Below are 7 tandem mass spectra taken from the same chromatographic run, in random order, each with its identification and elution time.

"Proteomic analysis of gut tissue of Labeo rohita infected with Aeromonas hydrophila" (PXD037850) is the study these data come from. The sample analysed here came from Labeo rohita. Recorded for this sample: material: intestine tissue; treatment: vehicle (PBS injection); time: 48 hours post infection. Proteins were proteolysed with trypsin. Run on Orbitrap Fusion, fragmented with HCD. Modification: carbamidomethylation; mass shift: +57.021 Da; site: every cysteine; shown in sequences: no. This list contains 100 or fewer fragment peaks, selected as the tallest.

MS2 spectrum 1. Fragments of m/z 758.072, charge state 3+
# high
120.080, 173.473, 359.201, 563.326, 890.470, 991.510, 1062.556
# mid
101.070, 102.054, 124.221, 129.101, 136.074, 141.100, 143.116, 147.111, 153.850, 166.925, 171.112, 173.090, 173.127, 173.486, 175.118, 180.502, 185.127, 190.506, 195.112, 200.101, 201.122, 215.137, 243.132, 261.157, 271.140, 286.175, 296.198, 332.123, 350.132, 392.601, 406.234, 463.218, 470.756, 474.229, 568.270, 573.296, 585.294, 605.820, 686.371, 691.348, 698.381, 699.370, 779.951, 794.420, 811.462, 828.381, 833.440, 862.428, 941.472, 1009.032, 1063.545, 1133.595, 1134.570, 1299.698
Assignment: QNTGIALLEAQAATGFIVDPSR [99%]
Peak annotations: 101.070 [a1]; 102.054 [immonium E]; 120.080 [immonium F]; 143.116 [internal GI-CO]; 171.112 [internal GI]; 173.090 [internal AT]; 175.118 [y1]; 185.127 [internal IA]; 200.101 [internal AQ]; 215.137 [internal LE-CO]; 243.132 [internal LE]; 261.157 [internal FI]; 271.140 [internal AQA]; 359.201 [y3]; 474.229 [y4]; 568.270 [b6-NH3]; 573.296 [y5]; 585.294 [b6]; 686.371 [y6]; 698.381 [b7]; 811.462 [b8]; 833.440 [y7]; 890.470 [y8]; 991.510 [y9]; 1062.556 [y10]; 1063.545 [y21-H2O 2+]; 1133.595 [y11]
tR = 95.2 min

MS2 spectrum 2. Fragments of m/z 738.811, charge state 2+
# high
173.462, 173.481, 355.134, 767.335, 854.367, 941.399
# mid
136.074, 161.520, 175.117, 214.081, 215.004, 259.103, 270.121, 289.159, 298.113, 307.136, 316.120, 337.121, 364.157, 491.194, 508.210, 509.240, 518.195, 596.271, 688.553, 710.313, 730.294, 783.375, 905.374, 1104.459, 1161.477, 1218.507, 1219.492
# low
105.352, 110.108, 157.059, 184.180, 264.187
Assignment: SGGGGGYSSGGGSGYNR [99%]
Peak annotations: 136.074 [immonium Y]; 175.117 [y1]; 259.103 [b4]; 289.159 [y2]; 298.113 [b5-H2O]; 316.120 [b5]; 355.134 [b6-H2O]; 509.240 [y4]; 518.195 [b7-H2O]; 596.271 [y5]; 710.313 [y7]; 730.294 [precursor-NH3 2+]; 767.335 [y8]; 854.367 [y9]; 941.399 [y10]; 1104.459 [y11]; 1161.477 [y12]; 1218.507 [y13]
tR = 21.9 min

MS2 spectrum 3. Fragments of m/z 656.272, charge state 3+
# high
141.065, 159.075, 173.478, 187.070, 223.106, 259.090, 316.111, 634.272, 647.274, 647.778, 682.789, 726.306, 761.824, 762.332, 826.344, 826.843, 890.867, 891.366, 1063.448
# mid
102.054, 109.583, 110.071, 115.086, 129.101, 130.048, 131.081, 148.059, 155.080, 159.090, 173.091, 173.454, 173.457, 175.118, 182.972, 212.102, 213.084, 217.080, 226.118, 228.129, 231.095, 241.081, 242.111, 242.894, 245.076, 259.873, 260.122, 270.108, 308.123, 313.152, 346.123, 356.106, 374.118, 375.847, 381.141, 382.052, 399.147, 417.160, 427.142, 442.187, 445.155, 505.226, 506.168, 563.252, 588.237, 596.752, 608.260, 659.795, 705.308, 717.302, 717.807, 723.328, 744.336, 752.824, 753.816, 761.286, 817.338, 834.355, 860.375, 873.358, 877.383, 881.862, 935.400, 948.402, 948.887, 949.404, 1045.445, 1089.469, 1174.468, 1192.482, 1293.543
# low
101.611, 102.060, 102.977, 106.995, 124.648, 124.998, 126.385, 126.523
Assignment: ADEEASATEDADKKGEDGE [99%]
Peak annotations: 102.054 [immonium E]; 130.048 [y1-H2O]; 148.059 [y1]; 155.080 [internal AT-H2O]; 159.075 [a2]; 173.091 [internal AT]; 187.070 [b2]; 213.084 [internal TE-H2O]; 217.080 [internal DE-CO]; 231.095 [internal TE]; 241.081 [internal EE-H2O]; 242.111 [internal SAT-H2O]; 245.076 [internal DE]; 259.090 [internal EE]; 260.122 [internal SAT]; 316.111 [b3]; 346.123 [internal TED]; 356.106 [internal DEE-H2O]; 374.118 [internal DEE]; 417.160 [a4]; 427.142 [b4-H2O]; 445.155 [b4]; 506.168 [y5]; 588.237 [y11-NH3 2+]; 596.752 [y11 2+]; 634.272 [y6]; 647.274 [y12 2+]; 647.778 [y12 2+ iso1]; 682.789 [y13 2+]; 717.302 [y14-H2O 2+]; 717.807 [y14-H2O 2+ iso1]; 726.306 [y14 2+]; 752.824 [y15-H2O 2+]; 761.824 [y15 2+]; 762.332 [y15 2+ iso1]; 817.338 [y16-H2O 2+]; 826.344 [y16 2+]; 826.843 [y16 2+ iso1]; 877.383 [y8]; 881.862 [b17 2+]; 890.867 [y17 2+]; 891.366 [y17 2+ iso1]; 1045.445 [y10-H2O]; 1063.448 [y10]; 1174.468 [y11-H2O]; 1192.482 [y11]; 1293.543 [y12]
tR = 25.0 min

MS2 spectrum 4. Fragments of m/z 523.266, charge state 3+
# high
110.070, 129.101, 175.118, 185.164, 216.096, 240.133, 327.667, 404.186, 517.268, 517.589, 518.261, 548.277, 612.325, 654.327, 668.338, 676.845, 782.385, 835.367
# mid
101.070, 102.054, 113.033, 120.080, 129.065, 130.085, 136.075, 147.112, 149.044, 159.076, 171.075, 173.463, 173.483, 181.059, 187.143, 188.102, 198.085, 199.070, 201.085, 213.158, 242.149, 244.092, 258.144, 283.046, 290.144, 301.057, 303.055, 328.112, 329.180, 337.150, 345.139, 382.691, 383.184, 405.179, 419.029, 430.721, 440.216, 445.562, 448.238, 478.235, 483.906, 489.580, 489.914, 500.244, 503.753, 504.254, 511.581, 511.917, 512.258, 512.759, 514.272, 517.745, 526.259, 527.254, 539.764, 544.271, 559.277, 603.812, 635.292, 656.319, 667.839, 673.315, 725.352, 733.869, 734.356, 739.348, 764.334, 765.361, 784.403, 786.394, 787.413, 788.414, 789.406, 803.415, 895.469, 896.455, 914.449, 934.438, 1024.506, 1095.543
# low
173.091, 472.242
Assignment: TNEKAELQHLNDR [99%]
Peak annotations: 101.070 [immonium Q]; 102.054 [immonium E]; 110.070 [immonium H]; 173.091 [internal AE-CO]; 175.118 [y1]; 188.102 [a2]; 198.085 [b2-H2O]; 199.070 [b2-NH3]; 201.085 [internal AE]; 216.096 [b2]; 240.133 [internal EK-H2O]; 242.149 [internal LQ]; 244.092 [internal NE]; 258.144 [internal EK]; 290.144 [y2]; 327.667 [y5 2+]; 328.112 [b3-NH3]; 329.180 [internal EKA]; 345.139 [b3]; 382.691 [y6-H2O 2+]; 383.184 [y6-NH3 2+]; 404.186 [y3]; 448.238 [y7 2+]; 489.580 [y12 3+]; 489.914 [y12 3+ iso1]; 500.244 [y4-NH3]; 503.753 [y8-H2O 2+]; 512.759 [y8 2+]; 517.268 [y4]; 517.589 [precursor-NH3 3+]; 517.745 [b9-NH3 2+]; 526.259 [b9 2+]; 539.764 [y9-NH3 2+]; 544.271 [b5]; 548.277 [y9 2+]; 603.812 [y10-NH3 2+]; 612.325 [y10 2+]; 654.327 [y5]; 667.839 [y11-H2O 2+]; 668.338 [y11-NH3 2+]; 673.315 [b6]; 676.845 [y11 2+]; 725.352 [y12-NH3 2+]; 733.869 [y12 2+]; 765.361 [y6-NH3]; 782.385 [y6]; 786.394 [b7]; 895.469 [y7]; 914.449 [b8]; 1024.506 [y8]; 1095.543 [y9]
tR = 26.2 min

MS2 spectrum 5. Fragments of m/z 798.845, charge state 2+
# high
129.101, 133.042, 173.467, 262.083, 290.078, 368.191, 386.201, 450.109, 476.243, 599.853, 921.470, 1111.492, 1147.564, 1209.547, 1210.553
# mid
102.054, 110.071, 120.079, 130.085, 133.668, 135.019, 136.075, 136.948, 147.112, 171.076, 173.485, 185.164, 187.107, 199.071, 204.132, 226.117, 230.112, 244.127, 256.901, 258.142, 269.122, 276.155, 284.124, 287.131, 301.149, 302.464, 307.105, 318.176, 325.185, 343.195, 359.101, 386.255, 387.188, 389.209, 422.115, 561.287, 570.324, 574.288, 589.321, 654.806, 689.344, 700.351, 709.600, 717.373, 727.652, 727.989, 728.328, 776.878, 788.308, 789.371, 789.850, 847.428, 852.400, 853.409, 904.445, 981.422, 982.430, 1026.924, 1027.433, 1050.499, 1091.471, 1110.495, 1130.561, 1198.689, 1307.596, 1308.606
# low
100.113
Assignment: CECPEGFQLSANGK [99%]
Peak annotations: 102.054 [immonium E]; 120.079 [immonium F]; 129.101 [y1-H2O]; 130.085 [y1-NH3]; 133.042 [a1]; 147.112 [y1]; 187.107 [y2-NH3]; 204.132 [y2]; 262.083 [a2]; 284.124 [internal PEG]; 290.078 [b2]; 301.149 [y3-NH3]; 318.176 [y3]; 386.201 [internal LSAN]; 389.209 [y4]; 422.115 [a3]; 450.109 [b3]; 476.243 [y5]; 574.288 [y11 2+]; 589.321 [y6]; 700.351 [y7-NH3]; 847.428 [y8-NH3]; 904.445 [y9-NH3]; 921.470 [y9]; 1147.564 [y11]; 1307.596 [y12]; 1308.606 [y12 iso1]
tR = 50.0 min

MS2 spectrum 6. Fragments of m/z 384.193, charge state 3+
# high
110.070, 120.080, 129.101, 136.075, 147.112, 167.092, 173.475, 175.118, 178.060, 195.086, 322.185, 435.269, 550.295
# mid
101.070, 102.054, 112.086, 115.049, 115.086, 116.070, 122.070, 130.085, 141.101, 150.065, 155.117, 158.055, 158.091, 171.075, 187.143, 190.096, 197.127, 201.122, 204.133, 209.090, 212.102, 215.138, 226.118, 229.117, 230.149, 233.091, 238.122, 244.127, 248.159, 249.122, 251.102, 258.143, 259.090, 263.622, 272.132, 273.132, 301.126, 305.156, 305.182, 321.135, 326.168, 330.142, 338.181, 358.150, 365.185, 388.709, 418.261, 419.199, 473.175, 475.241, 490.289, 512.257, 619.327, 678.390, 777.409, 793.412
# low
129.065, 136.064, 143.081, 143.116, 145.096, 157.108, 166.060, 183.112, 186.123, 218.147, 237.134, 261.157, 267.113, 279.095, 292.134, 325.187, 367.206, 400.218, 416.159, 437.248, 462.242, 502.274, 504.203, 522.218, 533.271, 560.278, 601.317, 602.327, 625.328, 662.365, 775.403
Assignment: GHYDKDLFR [99%]
Peak annotations: 110.070 [immonium H]; 112.086 [immonium R-NH3]; 120.080 [immonium F]; 136.075 [immonium Y]; 157.108 [y1-H2O]; 158.091 [y1-NH3]; 167.092 [a2]; 175.118 [y1]; 195.086 [b2]; 201.122 [internal DL-CO]; 229.117 [internal DL]; 244.127 [internal DK]; 251.102 [internal YD-CO]; 261.157 [internal LF]; 273.132 [internal HY-CO]; 279.095 [internal YD]; 292.134 [b5-H2O 2+]; 301.126 [internal HY]; 305.156 [y2-NH3]; 322.185 [y2]; 358.150 [b3]; 365.185 [y8 3+]; 435.269 [y3]; 473.175 [b4]; 522.218 [internal YDKD]; 533.271 [y4-NH3]; 550.295 [y4]; 678.390 [y5]; 775.403 [y6-H2O]; 793.412 [y6]
tR = 29.9 min

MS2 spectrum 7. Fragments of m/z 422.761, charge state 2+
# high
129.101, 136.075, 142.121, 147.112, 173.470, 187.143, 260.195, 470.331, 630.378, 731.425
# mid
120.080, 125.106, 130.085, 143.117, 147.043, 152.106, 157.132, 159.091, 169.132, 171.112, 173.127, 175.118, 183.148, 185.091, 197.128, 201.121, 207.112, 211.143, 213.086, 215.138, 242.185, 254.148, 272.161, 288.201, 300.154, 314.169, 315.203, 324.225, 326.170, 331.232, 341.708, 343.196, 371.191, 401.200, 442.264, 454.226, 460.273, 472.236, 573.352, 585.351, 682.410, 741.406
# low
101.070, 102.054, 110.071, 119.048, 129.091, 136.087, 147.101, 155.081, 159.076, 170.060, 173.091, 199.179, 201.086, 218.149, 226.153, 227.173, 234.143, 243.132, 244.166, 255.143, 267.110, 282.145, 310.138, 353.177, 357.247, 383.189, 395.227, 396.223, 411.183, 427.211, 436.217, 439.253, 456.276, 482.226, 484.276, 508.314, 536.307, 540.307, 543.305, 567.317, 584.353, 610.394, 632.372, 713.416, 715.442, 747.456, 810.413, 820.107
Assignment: LTGLEALK [99%]
Peak annotations: 102.054 [immonium E]; 129.101 [y1-H2O]; 130.085 [y1-NH3]; 147.112 [y1]; 187.143 [a2]; 197.128 [b2-H2O]; 215.138 [b2]; 242.185 [y2-H2O]; 244.166 [a3]; 254.148 [b3-H2O]; 260.195 [y2]; 272.161 [b3]; 282.145 [internal GLE-H2O]; 300.154 [internal GLE]; 314.169 [internal LEA]; 331.232 [y3]; 371.191 [internal GLEA]; 401.200 [internal TGLE]; 442.264 [y4-H2O]; 460.273 [y4]; 573.352 [y5]; 630.378 [y6]; 713.416 [y7-H2O]; 731.425 [y7]
tR = 50.5 min